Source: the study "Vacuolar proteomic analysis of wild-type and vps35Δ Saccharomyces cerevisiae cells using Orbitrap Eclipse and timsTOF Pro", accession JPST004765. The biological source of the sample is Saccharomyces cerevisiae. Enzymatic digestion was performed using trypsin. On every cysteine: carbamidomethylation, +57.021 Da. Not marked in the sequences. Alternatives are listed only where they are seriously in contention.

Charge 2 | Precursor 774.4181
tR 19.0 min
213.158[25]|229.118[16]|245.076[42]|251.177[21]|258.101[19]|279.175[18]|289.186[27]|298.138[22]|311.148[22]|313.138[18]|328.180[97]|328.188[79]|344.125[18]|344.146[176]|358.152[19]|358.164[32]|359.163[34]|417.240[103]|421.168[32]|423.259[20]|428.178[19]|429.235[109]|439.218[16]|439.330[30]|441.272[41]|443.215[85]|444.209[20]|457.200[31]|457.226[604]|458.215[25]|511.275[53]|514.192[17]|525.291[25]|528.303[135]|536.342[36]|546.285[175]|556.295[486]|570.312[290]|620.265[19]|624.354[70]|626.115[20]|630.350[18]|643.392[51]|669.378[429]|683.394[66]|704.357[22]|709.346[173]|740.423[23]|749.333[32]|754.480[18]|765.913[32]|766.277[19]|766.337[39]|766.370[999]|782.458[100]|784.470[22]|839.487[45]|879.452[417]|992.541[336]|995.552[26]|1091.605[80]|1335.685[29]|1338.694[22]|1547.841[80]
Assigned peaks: y3 = 289.186; y4 = 417.240; y5 = 546.285; y6 = 709.346; y7 = 766.370; y8 = 879.452; y9 = 992.541; y10 = 1091.605; y12 = 1335.685; b2 = 213.158; b3 = 328.188; b4 = 457.226; b5 = 556.295; b6 = 669.378; b7 = 782.458; b8 = 839.487; y7-NH3 = 749.333; b4-H2O = 439.218; a4 = 429.235; a5 = 528.303; precursor-NH3^2 = 765.913; int. ID = 229.118; int. DE = 245.076; int. DEV = 344.146; int. YEQ = 421.168
Assignment: VIDEVLLGYEQAAK - 99%
Mods: none; Precursor error: -1.7 ppm; Bond coverage: 10 of 13; Species: Saccharomyces cerevisiae; Neutral mass: 1546.822 Da; Order not shown by the fragments: V1-I2, A12-K14